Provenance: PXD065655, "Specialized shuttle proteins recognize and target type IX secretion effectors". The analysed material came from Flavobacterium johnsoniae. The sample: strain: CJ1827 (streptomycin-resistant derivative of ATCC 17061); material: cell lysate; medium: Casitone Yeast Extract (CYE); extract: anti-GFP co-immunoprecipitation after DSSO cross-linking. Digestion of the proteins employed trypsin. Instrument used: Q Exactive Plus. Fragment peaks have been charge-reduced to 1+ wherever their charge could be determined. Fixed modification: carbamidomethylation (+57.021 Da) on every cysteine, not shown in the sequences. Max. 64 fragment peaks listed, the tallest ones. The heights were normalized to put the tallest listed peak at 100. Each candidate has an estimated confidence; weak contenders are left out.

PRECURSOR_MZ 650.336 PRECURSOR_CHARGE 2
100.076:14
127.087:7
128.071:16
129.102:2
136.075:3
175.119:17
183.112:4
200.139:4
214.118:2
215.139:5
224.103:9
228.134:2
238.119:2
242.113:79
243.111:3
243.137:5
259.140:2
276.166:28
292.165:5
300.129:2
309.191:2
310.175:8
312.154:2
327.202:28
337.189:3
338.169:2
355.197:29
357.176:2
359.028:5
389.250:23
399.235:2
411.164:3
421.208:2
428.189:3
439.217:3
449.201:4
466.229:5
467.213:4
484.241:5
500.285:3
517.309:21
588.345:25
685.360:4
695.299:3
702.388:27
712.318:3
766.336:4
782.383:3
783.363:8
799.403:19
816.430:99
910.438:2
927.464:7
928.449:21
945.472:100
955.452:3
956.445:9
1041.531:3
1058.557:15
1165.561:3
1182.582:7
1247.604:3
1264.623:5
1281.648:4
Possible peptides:
  (fo)-VNLENNAQITR: 0.45
Ions assigned: 100.076: a1, 128.071: b1, 175.119: y1, 200.139: internal NL-28, 214.118: a2, 215.139: internal IT, 224.103: b2-18, 228.134: internal NL, 242.113: b2, 259.140: y2-17, 276.166: y2, 300.129: internal NNA, 327.202: a3, 337.189: b3-18, 338.169: b3-17, 355.197: b3, 357.176: internal NLE, 389.250: y3, 428.189: internal NNAQ, 466.229: b4-18, 467.213: b4-17, 484.241: b4, 500.285: y4-17, 517.309: y4, 588.345: y5, 685.360: y6-17, 695.299: b6-17, 702.388: y6, 712.318: b6, 766.336: b7-17, 783.363: b7, 799.403: y7-17, 816.430: y7, 927.464: y8-18, 928.449: y8-17, 945.472: y8, 1041.531: y9-17, 1058.557: y9